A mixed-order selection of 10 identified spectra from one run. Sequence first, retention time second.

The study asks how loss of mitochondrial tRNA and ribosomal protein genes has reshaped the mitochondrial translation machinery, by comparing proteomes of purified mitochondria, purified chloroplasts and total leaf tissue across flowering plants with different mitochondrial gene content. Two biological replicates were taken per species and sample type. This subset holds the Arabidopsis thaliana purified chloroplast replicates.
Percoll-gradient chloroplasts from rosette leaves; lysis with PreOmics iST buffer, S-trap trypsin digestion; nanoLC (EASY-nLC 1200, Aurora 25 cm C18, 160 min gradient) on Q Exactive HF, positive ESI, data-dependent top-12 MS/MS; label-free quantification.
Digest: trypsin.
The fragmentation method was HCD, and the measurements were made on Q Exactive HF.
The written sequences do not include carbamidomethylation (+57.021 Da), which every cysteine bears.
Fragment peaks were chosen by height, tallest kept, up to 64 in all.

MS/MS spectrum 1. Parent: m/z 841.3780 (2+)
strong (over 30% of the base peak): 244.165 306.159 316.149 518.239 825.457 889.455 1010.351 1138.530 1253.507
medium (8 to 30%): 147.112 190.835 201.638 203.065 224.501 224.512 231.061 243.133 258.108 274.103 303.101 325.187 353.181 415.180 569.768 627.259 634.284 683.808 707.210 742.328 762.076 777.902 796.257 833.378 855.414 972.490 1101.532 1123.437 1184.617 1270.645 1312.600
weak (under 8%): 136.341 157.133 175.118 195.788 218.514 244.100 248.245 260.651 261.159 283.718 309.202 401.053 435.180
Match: DDALEPADLSHPDMR (prob. 99%)
Explained peaks:
  175.118 y1
  306.159 y2
  518.239 y4
  742.328 y6
  855.414 y7
  1138.530 y10
  569.768 y10++
  634.284 y11++
  231.061 b2
  415.180 b4
  203.065 a2
  274.103 a3
  316.149 internal DLS
RT: 65.8 min

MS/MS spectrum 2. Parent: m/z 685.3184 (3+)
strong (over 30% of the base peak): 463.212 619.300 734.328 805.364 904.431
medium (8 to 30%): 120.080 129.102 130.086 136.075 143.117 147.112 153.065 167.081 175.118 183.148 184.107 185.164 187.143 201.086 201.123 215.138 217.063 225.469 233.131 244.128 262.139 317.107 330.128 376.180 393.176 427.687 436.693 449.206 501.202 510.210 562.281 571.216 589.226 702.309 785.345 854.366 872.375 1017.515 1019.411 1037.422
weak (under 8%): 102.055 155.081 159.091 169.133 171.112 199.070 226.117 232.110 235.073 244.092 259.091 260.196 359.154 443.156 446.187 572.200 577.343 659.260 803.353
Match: QMAEEITSM[Oxidation]LVADGVSNDK (prob. 99%)
Explained peaks:
  147.112 y1
  262.139 y2
  376.180 y3
  463.212 y4
  232.110 y4++
  562.281 y5
  619.300 y6
  734.328 y7
  805.364 y8
  904.431 y9
  1017.515 y10
  589.226 b5
  702.309 b6
  803.353 b7
  1037.422 b9
  129.102 y1-H2O
  130.086 y1-NH3
  244.128 y2-H2O
  359.154 y3-NH3
  446.187 y4-NH3
  443.156 b4-NH3
  571.216 b5-H2O
  572.200 b5-NH3
  785.345 b7-H2O
  872.375 b8-H2O
  1019.411 b9-H2O
  143.117 internal VA-CO
  171.112 internal VA
  187.143 internal IT-CO
  201.086 internal AE
  215.138 internal IT
  217.063 internal SM[Oxidation]-H2O
  235.073 internal SM[Oxidation]
  244.092 internal ADG
  259.091 internal EE
  317.107 internal SND
  330.128 internal AEE
  449.206 internal ITSM[Oxidation]
  102.055 Imm-E
RT: 105.7 min

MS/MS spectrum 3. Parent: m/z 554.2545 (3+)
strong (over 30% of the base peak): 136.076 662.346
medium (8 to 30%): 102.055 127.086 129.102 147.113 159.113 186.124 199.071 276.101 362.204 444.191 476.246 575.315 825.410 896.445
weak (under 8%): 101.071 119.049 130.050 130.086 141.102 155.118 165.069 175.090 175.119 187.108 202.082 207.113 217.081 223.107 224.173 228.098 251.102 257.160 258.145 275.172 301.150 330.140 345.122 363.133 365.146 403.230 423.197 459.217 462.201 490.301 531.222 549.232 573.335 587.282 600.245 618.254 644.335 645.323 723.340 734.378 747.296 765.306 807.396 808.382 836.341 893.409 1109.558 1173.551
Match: M[Oxidation]QSVSSEAYSVNSQK (prob. 99%)
Explained peaks:
  147.113 y1
  275.172 y2
  362.204 y3
  476.246 y4
  575.315 y5
  662.346 y6
  825.410 y7
  896.445 y8
  276.101 b2
  363.133 b3
  462.201 b4
  549.232 b5
  765.306 b7
  836.341 b8
  129.102 y1-H2O
  130.086 y1-NH3
  257.160 y2-H2O
  258.145 y2-NH3
  459.217 y4-NH3
  644.335 y6-H2O
  645.323 y6-NH3
  807.396 y7-H2O
  808.382 y7-NH3
  345.122 b3-H2O
  444.191 b4-H2O
  531.222 b5-H2O
  618.254 b6-H2O
  747.296 b7-H2O
  159.113 internal SV-CO
  187.108 internal SV
  199.071 internal SE-H2O
  202.082 internal NS
  217.081 internal SE
  223.107 internal YS-CO
  251.102 internal YS
  301.150 internal SVN
  330.140 internal NSQ
  101.071 Imm-Q
  102.055 Imm-E
  136.076 Imm-Y
RT: 25.2 min

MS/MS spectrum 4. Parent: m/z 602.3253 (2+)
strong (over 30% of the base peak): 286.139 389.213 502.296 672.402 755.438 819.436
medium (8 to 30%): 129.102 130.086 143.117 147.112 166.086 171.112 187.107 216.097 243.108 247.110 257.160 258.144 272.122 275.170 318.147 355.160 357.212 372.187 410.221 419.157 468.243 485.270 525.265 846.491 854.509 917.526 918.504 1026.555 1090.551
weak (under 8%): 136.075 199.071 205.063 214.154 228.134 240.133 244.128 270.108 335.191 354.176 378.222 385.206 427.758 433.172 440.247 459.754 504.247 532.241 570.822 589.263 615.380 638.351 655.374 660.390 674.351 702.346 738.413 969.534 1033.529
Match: LGDVM[Oxidation]GILNQK (prob. 99%)
Explained peaks:
  147.112 y1
  275.170 y2
  389.213 y3
  502.296 y4
  615.380 y5
  672.402 y6
  819.436 y7
  410.221 y7++
  918.504 y8
  459.754 y8++
  1033.529 y9
  1090.551 y10
  171.112 b2
  286.139 b3
  385.206 b4
  532.241 b5
  589.263 b6
  702.346 b7
  129.102 y1-H2O
  130.086 y1-NH3
  257.160 y2-H2O
  372.187 y3-NH3
  485.270 y4-NH3
  655.374 y6-NH3
  755.438 y7-CH4SO
  378.222 y7-CH4SO++
  854.509 y8-CH4SO
  427.758 y8-CH4SO++
  969.534 y9-CH4SO
  1026.555 y10-CH4SO
  468.243 b5-CH4SO
  525.265 b6-CH4SO
  638.351 b7-CH4SO
  143.117 a2
  258.144 a3
  357.212 a4
  504.247 a5
  674.351 a7
  205.063 internal M[Oxidation]G
  228.134 internal LN
  243.108 internal NQ
  247.110 internal VM[Oxidation]
  272.122 internal GDV
  318.147 internal M[Oxidation]GI
  419.157 internal GDVM[Oxidation]
RT: 66.8 min

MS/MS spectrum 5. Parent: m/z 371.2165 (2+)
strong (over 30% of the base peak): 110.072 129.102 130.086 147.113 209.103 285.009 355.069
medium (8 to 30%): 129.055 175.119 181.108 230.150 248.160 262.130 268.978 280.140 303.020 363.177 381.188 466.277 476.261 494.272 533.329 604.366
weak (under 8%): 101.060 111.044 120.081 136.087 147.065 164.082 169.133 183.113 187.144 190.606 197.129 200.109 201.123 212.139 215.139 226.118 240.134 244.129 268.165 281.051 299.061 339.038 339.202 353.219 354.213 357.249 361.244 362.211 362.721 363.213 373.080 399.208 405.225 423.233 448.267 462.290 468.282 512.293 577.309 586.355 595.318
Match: HAATLTK (prob. 99%)
Explained peaks:
  147.113 y1
  248.160 y2
  361.244 y3
  462.290 y4
  533.329 y5
  604.366 y6
  209.103 b2
  280.140 b3
  381.188 b4
  494.272 b5
  595.318 b6
  129.102 y1-H2O
  130.086 y1-NH3
  230.150 y2-H2O
  586.355 y6-H2O
  262.130 b3-H2O
  363.177 b4-H2O
  476.261 b5-H2O
  577.309 b6-H2O
  181.108 a2
  466.277 a5
  362.211 precursor-H2O++
  187.144 internal TL-CO
  197.129 internal TL-H2O
  215.139 internal TL
  226.118 internal AAT-H2O
  244.129 internal AAT
  110.072 Imm-H
RT: 5.4 min

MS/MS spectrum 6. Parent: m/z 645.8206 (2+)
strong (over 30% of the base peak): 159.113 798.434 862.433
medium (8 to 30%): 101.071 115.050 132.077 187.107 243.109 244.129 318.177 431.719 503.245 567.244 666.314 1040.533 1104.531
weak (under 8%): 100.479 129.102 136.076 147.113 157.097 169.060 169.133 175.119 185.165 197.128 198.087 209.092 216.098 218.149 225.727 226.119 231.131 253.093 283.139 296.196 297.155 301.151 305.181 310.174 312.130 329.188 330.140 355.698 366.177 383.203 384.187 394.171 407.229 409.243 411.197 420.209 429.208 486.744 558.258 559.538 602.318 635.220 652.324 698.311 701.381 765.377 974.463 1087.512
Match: SVGGQPVVM[Oxidation]DSAK (prob. 99%)
Explained peaks:
  147.113 y1
  218.149 y2
  305.181 y3
  420.209 y4
  567.244 y5
  666.314 y6
  765.377 y7
  862.433 y8
  431.719 y8++
  1104.531 y11
  187.107 b2
  244.129 b3
  301.151 b4
  429.208 b5
  129.102 y1-H2O
  503.245 y5-CH4SO
  602.318 y6-CH4SO
  701.381 y7-CH4SO
  798.434 y8-CH4SO
  486.744 y9-H2O++
  1040.533 y11-CH4SO
  1087.512 y11-NH3
  226.119 b3-H2O
  283.139 b4-H2O
  411.197 b5-H2O
  159.113 a2
  115.050 internal GG
  157.097 internal VG
  169.133 internal PV-CO
  197.128 internal PV
  243.109 internal GGQ
  296.196 internal PVV
  558.258 internal PVVM[Oxidation]D
  101.071 Imm-Q
RT: 33.2 min

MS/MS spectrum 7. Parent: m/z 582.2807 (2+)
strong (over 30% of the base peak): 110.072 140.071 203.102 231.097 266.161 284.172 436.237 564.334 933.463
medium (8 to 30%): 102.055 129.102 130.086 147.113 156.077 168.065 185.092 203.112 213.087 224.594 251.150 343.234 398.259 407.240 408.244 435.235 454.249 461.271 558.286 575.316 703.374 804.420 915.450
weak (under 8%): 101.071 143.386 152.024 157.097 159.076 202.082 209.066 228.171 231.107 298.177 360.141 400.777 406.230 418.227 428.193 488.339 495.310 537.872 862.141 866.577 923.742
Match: TEETQNSNLK (prob. 99%)
Explained peaks:
  147.113 y1
  461.271 y4
  575.316 y5
  703.374 y6
  804.420 y7
  933.463 y8
  231.097 b2
  360.141 b3
  129.102 y1-H2O
  130.086 y1-NH3
  558.286 y5-NH3
  915.450 y8-H2O
  213.087 b2-H2O
  203.102 a2
  101.071 Imm-Q
  102.055 Imm-E
RT: 7.9 min

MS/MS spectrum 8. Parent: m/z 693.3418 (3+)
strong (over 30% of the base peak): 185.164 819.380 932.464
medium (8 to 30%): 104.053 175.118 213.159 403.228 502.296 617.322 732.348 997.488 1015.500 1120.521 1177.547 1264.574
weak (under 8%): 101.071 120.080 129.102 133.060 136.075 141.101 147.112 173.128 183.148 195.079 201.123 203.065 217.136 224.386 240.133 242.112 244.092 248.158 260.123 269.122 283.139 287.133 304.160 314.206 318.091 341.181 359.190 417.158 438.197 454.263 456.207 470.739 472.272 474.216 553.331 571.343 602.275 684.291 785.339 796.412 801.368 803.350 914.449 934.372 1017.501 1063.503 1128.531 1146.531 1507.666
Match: LVTGTVDQSGGMLSDDVVER (prob. 99%)
Explained peaks:
  175.118 y1
  304.160 y2
  403.228 y3
  502.296 y4
  617.322 y5
  732.348 y6
  819.380 y7
  932.464 y8
  1063.503 y9
  1120.521 y10
  1177.547 y11
  1264.574 y12
  1507.666 y14
  213.159 b2
  314.206 b3
  472.272 b5
  571.343 b6
  1015.500 b11
  1146.531 b12
  287.133 y2-NH3
  801.368 y7-H2O
  914.449 y8-H2O
  454.263 b5-H2O
  553.331 b6-H2O
  796.412 b8-H2O
  997.488 b11-H2O
  1128.531 b12-H2O
  185.164 a2
  173.128 internal VT-CO
  201.123 internal VT
  203.065 internal SD
  242.112 internal TGT-H2O
  244.092 internal DQ
  260.123 internal TGT
  318.091 internal SDD
  359.190 internal VTGT
  417.158 internal SDDV
  101.071 Imm-Q
  104.053 Imm-M
RT: 84.5 min

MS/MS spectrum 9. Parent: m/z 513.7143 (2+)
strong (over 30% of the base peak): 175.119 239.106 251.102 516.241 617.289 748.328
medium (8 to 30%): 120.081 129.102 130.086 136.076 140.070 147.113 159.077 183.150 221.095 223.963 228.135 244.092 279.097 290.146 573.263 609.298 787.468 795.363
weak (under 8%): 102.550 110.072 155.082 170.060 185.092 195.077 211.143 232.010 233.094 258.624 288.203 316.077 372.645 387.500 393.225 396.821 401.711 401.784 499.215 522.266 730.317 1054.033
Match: DYMTPEDR (prob. 99%)
Explained peaks:
  175.119 y1
  290.146 y2
  516.241 y4
  258.624 y4++
  617.289 y5
  748.328 y6
  279.097 b2
  499.215 y4-NH3
  730.317 y6-H2O
  251.102 a2
  233.094 internal MT
  136.076 Imm-Y
RT: 21.2 min

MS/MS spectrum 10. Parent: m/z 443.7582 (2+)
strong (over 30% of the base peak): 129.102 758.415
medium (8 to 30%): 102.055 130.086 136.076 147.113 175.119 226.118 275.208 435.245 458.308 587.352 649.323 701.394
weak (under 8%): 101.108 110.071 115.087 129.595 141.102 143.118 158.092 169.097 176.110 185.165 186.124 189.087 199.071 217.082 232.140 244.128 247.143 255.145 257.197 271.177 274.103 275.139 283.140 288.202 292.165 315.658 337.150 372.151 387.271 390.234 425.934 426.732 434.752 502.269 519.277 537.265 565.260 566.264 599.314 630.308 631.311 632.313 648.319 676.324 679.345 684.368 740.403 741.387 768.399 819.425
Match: KGNEAVLR (prob. 99%)
Explained peaks:
  175.119 y1
  288.202 y2
  387.271 y3
  458.308 y4
  587.352 y5
  701.394 y6
  758.415 y7
  186.124 b2
  599.314 b6
  158.092 y1-NH3
  271.177 y2-NH3
  684.368 y6-NH3
  740.403 y7-H2O
  741.387 y7-NH3
  169.097 b2-NH3
  283.140 b3-NH3
  101.108 a1
  434.752 precursor-H2O++
  435.245 precursor-NH3++
  372.151 internal GNEA
  102.055 Imm-E
Probably mixed in: KYSEGLEEDKK, 3+, precursor 442.56. Ions: y1 147.113, y2 275.208, b2 292.165, y3 390.234, y4 519.277, b5 565.260, y5 648.319
RT: 11.2 min